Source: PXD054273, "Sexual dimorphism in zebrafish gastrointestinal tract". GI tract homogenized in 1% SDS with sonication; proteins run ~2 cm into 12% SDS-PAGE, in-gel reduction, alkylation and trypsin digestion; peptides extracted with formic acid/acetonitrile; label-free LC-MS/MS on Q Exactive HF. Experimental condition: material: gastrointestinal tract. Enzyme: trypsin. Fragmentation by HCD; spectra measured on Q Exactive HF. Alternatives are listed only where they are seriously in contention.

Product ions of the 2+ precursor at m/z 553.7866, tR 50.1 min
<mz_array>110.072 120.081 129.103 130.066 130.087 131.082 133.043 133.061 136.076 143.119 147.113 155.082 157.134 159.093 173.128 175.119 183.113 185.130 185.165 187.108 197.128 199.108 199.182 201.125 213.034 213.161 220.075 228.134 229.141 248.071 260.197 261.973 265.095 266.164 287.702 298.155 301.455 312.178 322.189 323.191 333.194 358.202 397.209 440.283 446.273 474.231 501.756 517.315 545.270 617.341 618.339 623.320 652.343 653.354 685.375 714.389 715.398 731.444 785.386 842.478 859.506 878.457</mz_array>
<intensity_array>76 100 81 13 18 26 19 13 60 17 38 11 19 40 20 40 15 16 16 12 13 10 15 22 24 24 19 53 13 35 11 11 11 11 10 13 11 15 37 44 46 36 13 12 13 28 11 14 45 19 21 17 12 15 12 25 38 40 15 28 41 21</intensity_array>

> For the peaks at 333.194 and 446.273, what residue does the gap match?
Gap 113.079: leucine or isoleucine (L/I), residue mass 113.084.

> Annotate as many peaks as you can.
{"147.113": "y_1+ +K", "333.194": "y_2+ +W", "446.273": "y_3+ +L", "517.315": "y_4+ +A", "731.444": "y_6+ +TL", "859.506": "y_7+ +Q", "248.071": "b_2+ +SC(cam)", "129.103": "y_1-H2O+", "130.087": "y_1-NH3+", "842.478": "y_7-NH3+", "501.756": "y_8-NH3++", "220.075": "a_2+", "545.270": "precursor-NH3++", "133.043": "immonium C(cam)", "159.093": "immonium W"}

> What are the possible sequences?
SC(cam)QTLALWK
Estimated probability: 99%
Could also be: none found

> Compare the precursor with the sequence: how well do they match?
Computed m/z 553.7868, giving -0.3 ppm error.

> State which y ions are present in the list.
y1, y2, y3, y4, y6 and y7.

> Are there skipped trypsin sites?
No, none.

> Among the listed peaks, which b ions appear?
b2.